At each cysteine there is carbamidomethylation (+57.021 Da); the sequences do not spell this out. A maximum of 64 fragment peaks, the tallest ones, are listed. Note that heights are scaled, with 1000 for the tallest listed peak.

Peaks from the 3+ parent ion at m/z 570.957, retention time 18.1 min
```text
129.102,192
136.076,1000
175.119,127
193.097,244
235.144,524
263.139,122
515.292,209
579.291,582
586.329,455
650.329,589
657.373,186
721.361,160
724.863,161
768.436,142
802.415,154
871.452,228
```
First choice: YVGRPASASTAAGLM[+15.9949]SR (high)
Matched intensity: 85%; Cleavages seen: 6 of 16; Protein match: 2-oxoglutarate dehydrogenase E1 component (sucA, A0A0H3C4B5); Residues: 957-973; Species: Caulobacter vibrioides; Observed mass: 1709.849 Da
Fragment matches:
imm. Y: 136.076
y6: 650.329
y5: 579.291
a2: 235.144
y6-CH4SO: 586.329
b9-H2O: 871.452
y5-CH4SO: 515.292
y15(2+): 724.863
y7: 721.361
b8: 802.415
y1: 175.119
b2: 263.139

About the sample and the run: The analysed material came from Caulobacter vibrioides. Recorded for this sample: strain: NA1000 derivative; material: cells; extract: anti-FLAG co-immunoprecipitation after formaldehyde crosslinking. The digestion used trypsin. MS/MS on Q Exactive Plus, fragmentation by HCD.